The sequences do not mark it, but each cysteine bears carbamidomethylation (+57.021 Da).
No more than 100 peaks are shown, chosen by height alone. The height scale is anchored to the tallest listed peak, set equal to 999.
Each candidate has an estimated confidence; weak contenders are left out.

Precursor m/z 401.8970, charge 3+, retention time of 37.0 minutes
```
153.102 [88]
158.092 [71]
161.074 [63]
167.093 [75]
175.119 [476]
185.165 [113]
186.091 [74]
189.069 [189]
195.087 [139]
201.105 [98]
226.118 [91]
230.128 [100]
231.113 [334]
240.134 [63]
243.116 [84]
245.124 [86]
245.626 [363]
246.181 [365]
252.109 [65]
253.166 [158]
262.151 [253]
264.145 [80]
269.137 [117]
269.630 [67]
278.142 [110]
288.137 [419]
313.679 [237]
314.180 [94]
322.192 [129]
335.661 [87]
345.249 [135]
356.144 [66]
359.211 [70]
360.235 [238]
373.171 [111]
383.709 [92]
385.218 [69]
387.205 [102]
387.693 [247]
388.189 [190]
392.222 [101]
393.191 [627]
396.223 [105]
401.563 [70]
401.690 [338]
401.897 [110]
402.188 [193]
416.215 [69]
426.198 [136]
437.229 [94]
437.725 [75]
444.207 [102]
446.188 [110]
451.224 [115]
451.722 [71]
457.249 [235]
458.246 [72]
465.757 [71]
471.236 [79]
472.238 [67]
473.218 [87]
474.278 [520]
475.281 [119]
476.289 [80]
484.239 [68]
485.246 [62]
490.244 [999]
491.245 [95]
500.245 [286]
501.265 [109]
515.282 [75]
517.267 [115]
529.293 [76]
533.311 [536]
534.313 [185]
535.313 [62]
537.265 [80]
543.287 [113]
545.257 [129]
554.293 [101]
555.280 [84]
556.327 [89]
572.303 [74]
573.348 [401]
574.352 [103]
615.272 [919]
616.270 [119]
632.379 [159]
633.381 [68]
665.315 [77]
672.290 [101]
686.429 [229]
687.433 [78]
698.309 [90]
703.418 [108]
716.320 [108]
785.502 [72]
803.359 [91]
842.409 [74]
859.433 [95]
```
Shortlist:
1. KEDKAVGMVVK | very strong, 99%
Elemental formula: C52H94N14O16S; Monoisotopic mass: 1202.6693 Da; Share of listed intensity explained: 19%; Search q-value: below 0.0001; From protein: Cysteine synthase B (cysK, Q5LR83); Protein positions: 125-135; Taxon: Ruegeria pomeroyi; Residues the ladder does not order: K1-D3, G7-M8
Fragment assignments: b2-H2O = 240.134, y2 = 246.181, b5-NH3++ = 278.142, y3 = 345.249, b3-NH3 = 356.144, b3 = 373.171, precursor-NH3+++ = 396.223, precursor+++ = 401.897, b9-NH3++ = 471.236, b4-NH3 = 484.239, b4 = 501.265, b10++ = 529.293, y5 = 533.311, y5 M+1 = 534.313, y5 M+2 = 535.313, b5-H2O = 554.293, b5-NH3 = 555.280, b5 = 572.303, y6 = 632.379, y6 M+1 = 633.381, y7 = 703.418, b8-NH3 = 842.409, b8 = 859.433
Another precursor seems to contribute: LRDDDTPMSR/3 at m/z 402.52, with y1 = 175.119, y2 = 262.151, b3 = 385.218, y3 = 393.191, y4 = 490.244, b4 = 500.245, b5 = 615.272, b6 = 716.320

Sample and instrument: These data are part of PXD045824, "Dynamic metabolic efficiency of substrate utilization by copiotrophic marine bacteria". The study's record names Alteromonas macleodii and Ruegeria pomeroyi DSS-3. The sample: strain: DSS-3; material: cells; medium: glucose + acetate. Peptides were generated by digestion with trypsin. MS/MS acquired on Orbitrap Fusion.